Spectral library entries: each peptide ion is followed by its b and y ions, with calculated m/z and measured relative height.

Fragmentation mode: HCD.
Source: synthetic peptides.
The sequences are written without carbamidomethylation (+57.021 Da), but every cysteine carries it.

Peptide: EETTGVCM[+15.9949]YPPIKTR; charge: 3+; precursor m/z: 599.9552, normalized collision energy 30
175.1190(4) [y_1] 259.0925(19) [b_2]
276.1666(6) [y_2] 307.7029(6) [y_5^2+]
356.2292(30) [y_6^2+] 360.1401(2) [b_3]
404.2616(14) [y_3] 437.7609(6) [y_7^2+]
511.2786(8) [y_8^2+] 517.3456(1) [y_4]
591.2939(99) [y_9^2+] 614.3984(26) [y_5]
640.8281(24) [y_10^2+] 669.3389(100) [y_11^2+]
711.4512(97) [y_6] 719.8627(42) [y_12^2+]
770.3865(41) [y_13^2+] 834.9078(3) [y_14^2+]
874.5145(24) [y_7] 1021.5499(8) [y_8]
1181.5806(6) [y_9]

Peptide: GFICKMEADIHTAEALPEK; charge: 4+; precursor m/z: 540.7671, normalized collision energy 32
147.1128(29) [y_1] 187.1077(5) [y_3^2+]
205.0972(32) [b_2] 276.1554(8) [y_2]
318.1812(6) [b_3] 373.2082(100) [y_3]
475.2403(2) [y_13^3+] 478.2119(1) [b_4]
486.2922(5) [y_4] 498.2614(22) [y_9^2+]
554.8035(30) [y_10^2+] 557.3293(11) [y_5]
561.6188(7) [y_15^3+] 606.3068(1) [b_5]
612.3170(5) [y_11^2+] 614.9623(54) [y_16^3+]
647.8355(13) [y_12^2+] 652.6570(31) [y_17^3+]
686.3719(9) [y_6] 712.3568(14) [y_13^2+]
737.3473(4) [b_6] 757.4091(23) [y_7]
777.8771(26) [y_14^2+] 802.3658(4) [b_14^2+]
837.8843(4) [b_15^2+] 841.9246(23) [y_15^2+]
858.4567(35) [y_8] 921.9399(5) [y_16^2+]
995.5156(10) [y_9]

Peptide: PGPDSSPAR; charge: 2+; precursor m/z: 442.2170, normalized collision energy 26
155.0815(23) [b_2] 175.1190(4) [y_1]
343.2088(9) [y_3] 365.1799(100) [y_7^2+]
367.1612(21) [b_4] 393.6907(26) [y_8^2+]
430.2408(11) [y_4] 454.1932(2) [b_5]
517.2729(42) [y_5] 632.2998(20) [y_6]
729.3526(37) [y_7] 786.3741(69) [y_8]

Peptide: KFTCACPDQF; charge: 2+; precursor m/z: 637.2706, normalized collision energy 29
166.0863(52) [y_1] 276.1707(9) [b_2]
294.1448(10) [y_2] 304.6467(2) [b_5^2+]
377.2183(8) [b_3] 384.6620(6) [b_6^2+]
409.1718(4) [y_3] 490.7019(4) [b_8^2+]
506.2245(37) [y_4] 537.2490(10) [b_4]
608.2861(26) [b_5] 666.2552(12) [y_5]
768.3168(100) [b_6] 865.3695(3) [b_7]
980.3964(35) [b_8] 1108.4551(22) [b_9]

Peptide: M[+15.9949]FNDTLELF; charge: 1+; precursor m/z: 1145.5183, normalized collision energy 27
166.0863(3) [y_1] 279.1703(5) [y_2]
295.1111(55) [b_2] 409.1540(38) [b_3]
524.1810(84) [b_4] 625.2286(88) [b_5]
738.3127(57) [b_6] 867.3553(100) [b_7]
980.4393(47) [b_8]

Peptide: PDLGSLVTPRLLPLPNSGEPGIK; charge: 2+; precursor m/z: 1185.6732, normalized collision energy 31
147.1128(2) [y_1] 213.0870(7) [b_2]
260.1969(4) [y_2] 317.2183(4) [y_3]
326.1711(7) [b_3] 383.1925(4) [b_4]
414.2711(100) [y_4] 470.2245(4) [b_5]
543.3137(4) [y_5] 583.3086(5) [b_6]
600.3351(4) [y_6] 682.3770(7) [b_7]
687.3672(5) [y_7] 783.4247(4) [b_8]
894.5225(2) [y_17^2+] 898.4629(22) [y_9]
979.0413(7) [b_19^2+] 1023.0913(4) [y_20^2+]
1079.6333(27) [y_21^2+] 1108.5997(16) [y_11]
1149.6626(2) [b_11] 1221.6837(2) [y_12]
1262.7467(16) [b_12] 1472.8835(18) [b_14]
1587.9218(9) [y_15] 1683.9792(2) [b_16]
1688.9694(5) [y_16] 1957.0753(18) [b_19]

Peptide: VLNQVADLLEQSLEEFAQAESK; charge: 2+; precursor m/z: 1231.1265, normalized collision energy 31
147.1128(12) [y_1] 213.1598(49) [b_2]
234.1448(66) [y_2] 327.2027(45) [b_3]
363.1874(29) [y_3] 434.2245(82) [y_4]
455.2613(100) [b_4] 554.3297(52) [b_5]
562.2831(60) [y_5] 633.3203(99) [y_6]
740.3937(34) [b_7] 780.3887(74) [y_7]
853.4778(32) [b_8] 909.4312(53) [y_8]
966.5618(12) [b_9] 1038.4739(45) [y_9]
1095.6045(7) [b_10] 1151.5579(26) [y_10]
1238.5900(52) [y_11] 1366.6486(30) [y_12]
1495.6910(53) [y_13] 1608.7751(45) [y_14]
1721.8593(12) [y_15] 1836.8861(18) [y_16]
1907.9232(25) [y_17]

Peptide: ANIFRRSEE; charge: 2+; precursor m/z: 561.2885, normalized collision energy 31
148.0604(23) [y_1] 186.0873(90) [b_2]
277.1030(5) [y_2] 299.1714(20) [b_3]
379.7246(25) [b_6^2+] 412.2065(8) [y_6^2+]
423.2407(22) [b_7^2+] 468.7485(10) [y_7^2+]
487.7620(100) [b_8^2+] 520.2361(17) [y_4]
525.7700(6) [y_8^2+] 602.3409(10) [b_5]

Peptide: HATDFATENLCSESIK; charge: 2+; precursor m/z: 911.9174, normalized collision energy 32
147.1128(13) [y_1] 209.1033(100) [b_2]
260.1969(5) [y_2] 310.1510(8) [b_3]
347.2289(12) [y_3] 425.1779(18) [b_4]
476.2715(4) [y_4] 494.2120(2) [b_9^2+]
550.7540(4) [b_10^2+] 563.3035(12) [y_5]
572.2463(12) [b_5] 643.2834(14) [b_6]
723.3342(15) [y_6] 744.3311(4) [b_7]
836.4182(5) [y_7] 873.3737(6) [b_8]
950.4612(11) [y_8] 987.4166(8) [b_9]
1079.5038(7) [y_9] 1100.5007(8) [b_10]
1180.5514(15) [y_10] 1251.5885(13) [y_11]
1260.5314(4) [b_11] 1398.6570(11) [y_12]
1476.6060(2) [b_13] 1513.6840(7) [y_13]
1563.6381(2) [b_14] 1614.7316(20) [y_14]
1685.7687(8) [y_15]

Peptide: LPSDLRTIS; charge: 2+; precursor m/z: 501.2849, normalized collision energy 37
106.0499(3) [y_1] 211.1441(8) [b_2]
392.2216(5) [b_7^2+] 444.7429(28) [y_8^2+]
476.2827(6) [y_4] 589.3668(76) [y_5]
704.3937(30) [y_6] 783.4359(5) [b_7]
791.4258(100) [y_7] 888.4785(37) [y_8]

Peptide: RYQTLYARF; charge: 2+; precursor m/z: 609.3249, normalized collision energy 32
166.0863(20) [y_1] 275.1426(14) [b_4^2+]
320.1717(8) [b_2] 322.1874(6) [y_2]
331.6847(4) [b_5^2+] 393.2245(4) [y_3]
448.2303(10) [b_3] 526.7855(100) [b_8^2+]
531.2744(4) [y_8^2+] 549.2780(22) [b_4]
556.2878(10) [y_4] 662.3621(69) [b_5]
669.3719(14) [y_5] 770.4196(22) [y_6]
825.4254(71) [b_6] 896.4625(55) [b_7]
898.4781(31) [y_7] 1061.5415(59) [y_8]

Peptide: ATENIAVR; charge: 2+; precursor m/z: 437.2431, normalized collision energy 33
173.0921(21) [b_2] 175.1190(31) [y_1]
229.6579(1) [y_4^2+] 274.1874(18) [y_2]
302.1347(1) [b_3] 345.2245(66) [y_3]
416.1776(3) [b_4] 458.3085(32) [y_4]
529.2617(2) [b_5] 572.3515(86) [y_5]
701.3940(100) [y_6] 802.4418(12) [y_7]